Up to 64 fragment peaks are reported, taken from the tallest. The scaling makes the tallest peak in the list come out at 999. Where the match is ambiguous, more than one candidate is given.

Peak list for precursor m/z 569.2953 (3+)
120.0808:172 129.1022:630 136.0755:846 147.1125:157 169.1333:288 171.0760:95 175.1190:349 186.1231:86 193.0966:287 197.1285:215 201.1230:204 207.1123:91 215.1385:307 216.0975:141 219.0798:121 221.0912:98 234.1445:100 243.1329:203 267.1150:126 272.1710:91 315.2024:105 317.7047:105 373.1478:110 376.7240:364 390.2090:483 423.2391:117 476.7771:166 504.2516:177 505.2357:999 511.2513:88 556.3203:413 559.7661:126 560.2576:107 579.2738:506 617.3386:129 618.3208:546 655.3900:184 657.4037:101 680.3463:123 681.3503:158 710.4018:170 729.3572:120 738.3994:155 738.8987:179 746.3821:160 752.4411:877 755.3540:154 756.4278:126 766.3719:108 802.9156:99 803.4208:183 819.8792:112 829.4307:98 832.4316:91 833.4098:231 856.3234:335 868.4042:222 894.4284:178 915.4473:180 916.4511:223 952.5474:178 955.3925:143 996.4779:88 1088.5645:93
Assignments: y1+ +R 175.1190, y4+ +GAS 390.2090, y5+ +N[Deamidated] 505.2357, y6+ +I 618.3208, y7+ +Q 746.3821, y8+ +S 833.4098, y9+ +Y 996.4779, b6+ 710.4018, b9+ +YSQ 1088.5645, y7-NH3+ 729.3572, internal GAS 216.0975, imm Y 136.0755
Interpretation: HKLTVMYSQIN[Deamidated]GASR
How sure: 98%
Alternative assignments: none found
Modifications: deamidation on N11; Theoretical neutral mass: 1704.8617 Da; Precursor mass error: +1.4 ppm; Cleavages seen: 7 of 14; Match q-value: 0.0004; From protein: E3 ubiquitin/ISG15 ligase TRIM25 (TRIM25, Q14258); Protein positions: 204-218; Protein's organism: Homo sapiens; Precursor neutral mass: 1704.864 Da

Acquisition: Species in the dataset: Homo sapiens and Mus musculus. Protein digestion was performed with trypsin. Recorded on Q Exactive.